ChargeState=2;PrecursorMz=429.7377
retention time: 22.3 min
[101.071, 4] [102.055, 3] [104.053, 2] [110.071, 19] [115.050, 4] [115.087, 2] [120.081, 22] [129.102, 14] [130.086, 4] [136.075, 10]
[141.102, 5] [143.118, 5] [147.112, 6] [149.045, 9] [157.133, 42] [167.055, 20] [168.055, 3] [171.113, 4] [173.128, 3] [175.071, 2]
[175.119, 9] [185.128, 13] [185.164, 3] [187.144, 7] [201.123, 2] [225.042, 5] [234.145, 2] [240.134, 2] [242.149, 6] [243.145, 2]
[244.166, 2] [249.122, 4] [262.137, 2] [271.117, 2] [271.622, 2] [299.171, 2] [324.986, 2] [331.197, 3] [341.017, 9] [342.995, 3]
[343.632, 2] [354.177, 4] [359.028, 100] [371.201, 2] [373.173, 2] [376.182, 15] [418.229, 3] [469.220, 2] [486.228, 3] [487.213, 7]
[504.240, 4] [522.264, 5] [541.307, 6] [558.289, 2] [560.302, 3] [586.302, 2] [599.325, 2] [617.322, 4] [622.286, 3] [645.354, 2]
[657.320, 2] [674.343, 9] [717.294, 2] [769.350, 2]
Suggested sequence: ALGLQK[+114.0429]D (probable, 95%)
PTMs: a diglycine remnant of ubiquitin on K6
Molecular formula: C36H63N11O13
Calculated mass: 857.4607 Da
Error: +0.2 ppm
Precursor neutral mass: 857.461 Da
Termini: one end was not made by the enzyme
Order not fixed by the main ion series: A1-L2, K6-D7
Ion assignments: immonium Q (101.071), a2 (157.133), b2 (185.128), b3 (242.149), GLQ internal (299.171), y2 (376.182), y3-H2O (486.228), y3-NH3 (487.213), y3 (504.240), GLQK[+114.0429] internal (541.307), y4 (617.322), y5-NH3 (657.320), y5 (674.343)

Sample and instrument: The sample was taken from Arabidopsis thaliana. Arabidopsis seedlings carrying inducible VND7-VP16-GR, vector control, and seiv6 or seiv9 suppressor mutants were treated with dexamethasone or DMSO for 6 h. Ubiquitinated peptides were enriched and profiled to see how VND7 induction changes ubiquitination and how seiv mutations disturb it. The sample: material: seedling; treatment: dexamethasone (DEX); dose: 10 uM; time: 6 h; medium: Murashige and Skoog medium; extract: ubiquitin remnant (K-ε-GG) peptide immunoprecipitation. The proteins were cleaved with trypsin. The fragmentation method was HCD, and the measurements were made on Q Exactive Plus.